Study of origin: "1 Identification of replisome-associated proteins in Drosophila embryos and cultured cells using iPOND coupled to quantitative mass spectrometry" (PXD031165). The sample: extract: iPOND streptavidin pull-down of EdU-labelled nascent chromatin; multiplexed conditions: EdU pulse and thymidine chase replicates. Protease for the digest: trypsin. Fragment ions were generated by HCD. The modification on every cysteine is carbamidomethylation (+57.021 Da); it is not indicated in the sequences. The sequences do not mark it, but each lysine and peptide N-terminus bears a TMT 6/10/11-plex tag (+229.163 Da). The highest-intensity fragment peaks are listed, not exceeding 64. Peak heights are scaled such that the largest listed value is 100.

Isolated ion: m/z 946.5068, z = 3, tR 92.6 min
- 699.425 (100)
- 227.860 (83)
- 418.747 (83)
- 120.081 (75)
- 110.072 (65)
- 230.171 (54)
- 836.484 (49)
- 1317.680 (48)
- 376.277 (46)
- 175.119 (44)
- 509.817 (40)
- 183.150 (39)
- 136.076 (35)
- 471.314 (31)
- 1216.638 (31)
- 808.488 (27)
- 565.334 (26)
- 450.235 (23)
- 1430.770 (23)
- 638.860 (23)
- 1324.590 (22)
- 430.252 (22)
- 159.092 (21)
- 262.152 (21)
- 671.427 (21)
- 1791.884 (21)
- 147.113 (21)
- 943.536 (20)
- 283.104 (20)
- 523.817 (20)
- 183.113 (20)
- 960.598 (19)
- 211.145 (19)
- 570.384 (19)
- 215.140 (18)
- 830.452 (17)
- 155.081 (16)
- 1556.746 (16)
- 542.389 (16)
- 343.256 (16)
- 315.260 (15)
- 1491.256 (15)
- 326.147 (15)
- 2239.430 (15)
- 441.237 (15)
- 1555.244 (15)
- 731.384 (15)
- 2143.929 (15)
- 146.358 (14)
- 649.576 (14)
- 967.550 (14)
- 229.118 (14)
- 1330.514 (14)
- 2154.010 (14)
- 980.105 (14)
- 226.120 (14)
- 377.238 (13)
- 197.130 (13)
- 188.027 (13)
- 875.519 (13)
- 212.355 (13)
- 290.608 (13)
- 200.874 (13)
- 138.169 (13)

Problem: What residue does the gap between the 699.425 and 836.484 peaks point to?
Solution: Observed difference: 137.059. Matching residue: histidine (H). Residue mass: 137.059.

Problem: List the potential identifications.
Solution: LQVEHPITEMITGTDLVEWQIR
Estimated confidence: 99%

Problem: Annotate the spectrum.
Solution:
175.119 → y1 +R
731.384 → y5
830.452 → y6 +V
943.536 → y7 +L
1216.638 → y10 +GTD
1317.680 → y11 +T
1430.770 → y12 +I
1791.884 → y15 +TEM
343.256 → b1 +L
471.314 → b2 +Q
570.384 → b3 +V
699.425 → b4 +E
836.484 → b5 +H
418.747 → b5++
523.817 → b7++ +PI
638.860 → b9++ +TE
565.334 → b8-H2O++
315.260 → a1
542.389 → a3
671.427 → a4
808.488 → a5
183.150 → internal PI-CO
197.130 → internal IT-H2O
211.145 → internal PI
215.140 → internal IT
229.118 → internal VE
441.237 → internal PITE
110.072 → immonium H
159.092 → immonium W
230.171 → whole tag

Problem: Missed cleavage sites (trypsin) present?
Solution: No, none.

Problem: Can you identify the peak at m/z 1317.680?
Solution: The ion y11 gives the peak at m/z 1317.680; it corresponds to the last 11 residues (TGTDLVEWQIR), charge 1+.